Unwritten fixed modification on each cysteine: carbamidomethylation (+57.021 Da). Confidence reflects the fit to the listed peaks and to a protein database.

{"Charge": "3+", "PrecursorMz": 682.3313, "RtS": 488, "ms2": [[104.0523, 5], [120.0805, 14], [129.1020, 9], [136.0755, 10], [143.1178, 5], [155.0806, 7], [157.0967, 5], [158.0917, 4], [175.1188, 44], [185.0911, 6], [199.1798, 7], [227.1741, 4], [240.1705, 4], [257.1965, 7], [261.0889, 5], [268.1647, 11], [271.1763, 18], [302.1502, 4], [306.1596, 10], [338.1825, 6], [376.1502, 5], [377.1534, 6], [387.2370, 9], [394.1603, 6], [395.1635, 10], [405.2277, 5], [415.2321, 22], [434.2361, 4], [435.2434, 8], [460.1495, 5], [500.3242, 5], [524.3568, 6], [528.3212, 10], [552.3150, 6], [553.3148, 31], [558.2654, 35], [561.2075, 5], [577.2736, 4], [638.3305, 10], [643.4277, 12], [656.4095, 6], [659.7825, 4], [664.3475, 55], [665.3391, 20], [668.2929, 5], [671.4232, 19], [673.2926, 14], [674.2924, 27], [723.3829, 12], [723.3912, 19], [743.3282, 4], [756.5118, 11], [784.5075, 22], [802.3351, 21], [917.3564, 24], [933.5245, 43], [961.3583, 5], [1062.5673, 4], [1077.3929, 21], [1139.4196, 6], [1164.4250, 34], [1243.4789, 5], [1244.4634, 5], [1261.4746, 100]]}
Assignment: KKPGIFIPSCDEDGYYR (confidence 99%)
Modified residues: only the fixed ones
Formula: C92H137N23O28S
Mass error: -0.2 ppm
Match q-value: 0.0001
Order not fixed by the main ion series: P3-I5, G14-Y15
Fragment annotation:
  120.0805 immonium F
  129.1020 b(2)^2
  136.0755 immonium Y
  155.0806 internal-PG
  157.0967 internal-PS-CO
  158.0917 y(1)-NH3
  175.1188 y(1)
  185.0911 internal-PS
  240.1705 b(2)-NH3
  257.1965 b(2)
  268.1647 internal-PGI
  338.1825 y(2)
  415.2321 internal-PGIF
  460.1495 internal-PSCD
  524.3568 b(5)
  528.3212 internal-PGIFI
  558.2654 y(4)
  643.4277 a(6)
  671.4232 b(6)
  673.2926 y(5)
  756.5118 a(7)
  784.5075 b(7)
  802.3351 y(6)
  917.3564 y(7)
  1077.3929 y(8)
  1164.4250 y(9)
  1261.4746 y(10)

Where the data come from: Enzymatic digestion was performed using trypsin. The mass spectrometer was Orbitrap Fusion Lumos.